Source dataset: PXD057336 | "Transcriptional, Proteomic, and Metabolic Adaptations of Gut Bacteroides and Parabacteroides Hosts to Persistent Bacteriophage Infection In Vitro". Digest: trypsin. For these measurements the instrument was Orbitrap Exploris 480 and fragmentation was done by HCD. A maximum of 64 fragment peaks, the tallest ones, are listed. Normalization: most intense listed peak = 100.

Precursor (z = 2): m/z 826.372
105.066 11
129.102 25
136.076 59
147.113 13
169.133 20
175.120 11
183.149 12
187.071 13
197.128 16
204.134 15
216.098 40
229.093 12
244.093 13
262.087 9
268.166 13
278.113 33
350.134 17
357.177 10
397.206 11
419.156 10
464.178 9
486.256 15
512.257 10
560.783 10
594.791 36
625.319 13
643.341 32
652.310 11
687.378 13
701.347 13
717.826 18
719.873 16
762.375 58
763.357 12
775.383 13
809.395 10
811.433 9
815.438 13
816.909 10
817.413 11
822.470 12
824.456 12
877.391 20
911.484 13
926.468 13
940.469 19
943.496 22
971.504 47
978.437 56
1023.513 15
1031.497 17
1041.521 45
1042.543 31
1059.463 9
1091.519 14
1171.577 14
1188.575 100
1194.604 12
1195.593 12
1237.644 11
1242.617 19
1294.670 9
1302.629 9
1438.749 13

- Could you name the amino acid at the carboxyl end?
  K = lysine.

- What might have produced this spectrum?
  GEYNPITDNDSELGK (99%)

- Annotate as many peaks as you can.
  y1 (147.113), y2 (204.134), y8 (877.391), y9 (978.437), y10 (1091.519), y11 (1188.575), y11(2+) (594.791), b2 (187.071), b3 (350.134), b4 (464.178), y1-H2O (129.102), Imm-Y (136.076)
Looks chimeric with: KATEAAAPAETPVAEAPVVEEAKAE (3+), giving b7 (643.341), y7 (775.383), b9 (811.433), b10 (940.469), y9 (971.504), b11 (1041.521), y10 (1042.543), y11 (1171.577), b13 (1237.644), y12 (1242.617), y14 (1438.749)